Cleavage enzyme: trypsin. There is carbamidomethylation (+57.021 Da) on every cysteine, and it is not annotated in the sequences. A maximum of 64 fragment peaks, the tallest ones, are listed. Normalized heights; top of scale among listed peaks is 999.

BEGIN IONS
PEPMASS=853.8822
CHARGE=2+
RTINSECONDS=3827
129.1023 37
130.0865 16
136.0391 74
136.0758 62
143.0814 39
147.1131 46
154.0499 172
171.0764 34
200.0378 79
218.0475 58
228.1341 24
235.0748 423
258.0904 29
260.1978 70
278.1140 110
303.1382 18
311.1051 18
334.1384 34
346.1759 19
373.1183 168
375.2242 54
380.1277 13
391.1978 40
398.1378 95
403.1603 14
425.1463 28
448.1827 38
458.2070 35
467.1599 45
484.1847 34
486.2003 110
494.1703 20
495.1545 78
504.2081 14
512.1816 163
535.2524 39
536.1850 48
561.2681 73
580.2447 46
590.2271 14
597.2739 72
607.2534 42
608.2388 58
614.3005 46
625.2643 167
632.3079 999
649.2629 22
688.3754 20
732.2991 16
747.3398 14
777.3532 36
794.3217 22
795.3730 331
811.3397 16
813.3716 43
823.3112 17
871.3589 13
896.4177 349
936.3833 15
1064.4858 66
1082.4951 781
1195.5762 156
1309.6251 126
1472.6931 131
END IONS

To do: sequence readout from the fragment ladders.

The neutral mass is 1705.750 Da for the 2+ precursor at m/z 853.8822.

The y series is read from the C-terminus and starts from water plus a proton (19.018):
y1 147.1131: +128.0953 = K
y2 260.1978: +113.0847 = L/I
y3 375.2242: +115.0264 = D
y4 535.2524: +160.0282 = C(+57.02)
y5 632.3079: +97.0555 = P
y6 795.3730: +163.0651 = Y
y7 896.4177: +101.0447 = T
y8 1082.4951: +186.0774 = W
y9 1195.5762: +113.0811 = L/I
y10 1309.6251: +114.0489 = N
y11 1472.6931: +163.0680 = Y
Step from the final y ion to the whole peptide (MH+): 234.06 = maybe M(+15.99) + S; order not shown

b-ion ladder, read starting at the N-terminus, from a single proton (1.007):
b2 235.0748: +234.0675 = maybe M(+15.99) + S; order not shown
b3 398.1378: +163.0630 = Y
b4 512.1816: +114.0438 = N
b5 625.2643: +113.0827 = L/I
b6 811.3397: +186.0754 = W

Partial sequence: {234.0675}YNLWTYPCDLK. L is written for L/I.

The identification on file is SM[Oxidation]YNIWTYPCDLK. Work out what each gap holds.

- SM[Oxidation]: calculated 234.067, observed 234.0675
Total: 1705.748 Da calculated, 1705.750 Da from the precursor.

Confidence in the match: 99%
Peaks accounted for:
147.1131  y1
260.1978  y2
375.2242  y3
535.2524  y4
632.3079  y5
795.3730  y6
896.4177  y7
1082.4951  y8
1195.5762  y9
1309.6251  y10
1472.6931  y11
235.0748  b2
398.1378  b3
512.1816  b4
625.2643  b5
811.3397  b6
129.1023  y1-H2O
130.0865  y1-NH3
614.3005  y5-H2O
777.3532  y6-H2O
1064.4858  y8-H2O
171.0764  b2-CH4SO
334.1384  b3-CH4SO
380.1277  b3-H2O
448.1827  b4-CH4SO
494.1703  b4-H2O
495.1545  b4-NH3
561.2681  b5-CH4SO
607.2534  b5-H2O
608.2388  b5-NH3
794.3217  b6-NH3
484.1847  a4
597.2739  a5
228.1341  internal NI
258.0904  internal PC
278.1140  internal YN
311.1051  internal M[Oxidation]Y
373.1183  internal PCD
391.1978  internal YNI
425.1463  internal M[Oxidation]YN
486.2003  internal PCDL
536.1850  internal YPCD
136.0758  Imm-Y